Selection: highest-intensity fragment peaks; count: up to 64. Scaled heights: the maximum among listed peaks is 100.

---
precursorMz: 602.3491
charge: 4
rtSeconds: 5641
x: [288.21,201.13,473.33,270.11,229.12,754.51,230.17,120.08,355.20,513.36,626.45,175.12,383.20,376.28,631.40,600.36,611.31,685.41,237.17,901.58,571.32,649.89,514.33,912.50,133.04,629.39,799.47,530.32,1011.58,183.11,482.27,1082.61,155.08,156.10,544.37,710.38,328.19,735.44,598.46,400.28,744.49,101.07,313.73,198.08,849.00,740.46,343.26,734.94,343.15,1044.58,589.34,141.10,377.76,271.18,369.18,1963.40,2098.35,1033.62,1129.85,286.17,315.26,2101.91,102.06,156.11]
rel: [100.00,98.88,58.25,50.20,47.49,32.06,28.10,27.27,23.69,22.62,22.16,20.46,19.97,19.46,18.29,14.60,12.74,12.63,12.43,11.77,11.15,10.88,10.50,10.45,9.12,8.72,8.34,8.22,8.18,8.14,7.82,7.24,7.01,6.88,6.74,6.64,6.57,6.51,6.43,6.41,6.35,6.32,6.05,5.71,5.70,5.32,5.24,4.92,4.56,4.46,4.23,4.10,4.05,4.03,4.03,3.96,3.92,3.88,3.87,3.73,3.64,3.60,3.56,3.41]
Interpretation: DIVPGDIVEVAVGDK(+229.16)VPADIR
Probability correct: 0.60
Not ruled out: DIVPGDIVEVAVGDK(+229.16)VPADLR [0.40]
Peak identities (best match): 175.12 y1 | 288.21 y2 | 571.32 y5 | 286.17 y5^2+ | 514.33 y7^2+ | 600.36 y9^2+ | 649.89 y10^2+ | 685.41 y11^2+ | 734.94 y12^2+ | 799.47 y13^2+ | 849.00 y14^2+ | 229.12 b2 | 328.19 b3 | 482.27 b5 | 710.38 b7 | 271.18 y2-NH3 | 201.13 a2 | 155.08 internal PG | 270.11 internal PGD | 369.18 internal VPGD | 383.20 internal PGDI | 530.32 internal GDK(+229.16) | 611.31 internal PGDIVE | 629.39 internal VGDK(+229.16) | 102.06 imm(E) | 230.17 cleaved tag | 735.44 y12^2+ iso1

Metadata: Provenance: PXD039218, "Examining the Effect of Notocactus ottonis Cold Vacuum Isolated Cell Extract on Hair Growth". The sample: organism: Mus musculus; material: skin; treatment: vehicle (propylene glycol, ethanol, water); time: 1 week; fraction: 4. Proteins were proteolysed with trypsin. MS2 spectra: HCD, acquired on Q Exactive.